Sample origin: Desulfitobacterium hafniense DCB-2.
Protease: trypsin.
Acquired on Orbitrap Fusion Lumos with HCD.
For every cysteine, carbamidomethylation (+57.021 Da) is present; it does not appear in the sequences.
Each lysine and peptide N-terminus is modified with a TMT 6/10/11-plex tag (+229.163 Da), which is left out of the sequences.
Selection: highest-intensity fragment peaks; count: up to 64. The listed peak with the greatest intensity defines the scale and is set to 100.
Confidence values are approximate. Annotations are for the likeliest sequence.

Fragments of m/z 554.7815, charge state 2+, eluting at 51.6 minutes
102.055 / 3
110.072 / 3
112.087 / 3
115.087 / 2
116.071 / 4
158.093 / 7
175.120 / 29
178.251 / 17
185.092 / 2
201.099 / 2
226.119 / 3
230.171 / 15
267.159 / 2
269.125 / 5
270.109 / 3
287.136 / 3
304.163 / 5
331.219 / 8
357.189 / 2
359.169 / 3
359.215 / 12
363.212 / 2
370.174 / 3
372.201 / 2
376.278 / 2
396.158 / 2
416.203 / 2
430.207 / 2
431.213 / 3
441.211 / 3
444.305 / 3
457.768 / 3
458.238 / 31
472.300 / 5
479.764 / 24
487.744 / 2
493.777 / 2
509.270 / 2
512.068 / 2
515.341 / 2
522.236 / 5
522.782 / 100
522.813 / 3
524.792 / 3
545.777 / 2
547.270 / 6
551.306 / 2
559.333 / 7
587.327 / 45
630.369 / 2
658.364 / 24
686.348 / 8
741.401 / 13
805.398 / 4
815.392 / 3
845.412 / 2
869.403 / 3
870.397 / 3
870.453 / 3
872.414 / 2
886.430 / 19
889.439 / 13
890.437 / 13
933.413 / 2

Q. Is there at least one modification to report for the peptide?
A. Yes, the following: oxidation on M5.

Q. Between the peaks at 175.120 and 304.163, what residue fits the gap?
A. The peaks are 129.043 apart, matching glutamate (E) with residue mass 129.043.

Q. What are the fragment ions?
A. 175.120 (y1); 304.163 (y2); 522.236 (y4); 359.215 (b1); 472.300 (b2); 587.327 (b3); 658.364 (b4); 805.398 (b5); 158.093 (y1-NH3); 287.136 (y2-NH3); 458.238 (y4-CH4SO); 686.348 (y6-CH4SO); 741.401 (b5-CH4SO); 331.219 (a1); 444.305 (a2); 559.333 (a3); 630.369 (a4); 522.782 (precursor-CH4SO 2+); 545.777 (precursor-H2O 2+); 102.055 (E immonium); 112.087 (R-NH3 immonium); 230.171 (whole tag)

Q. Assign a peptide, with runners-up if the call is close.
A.
1. ELDAM(ox)ER [very strong, 99%]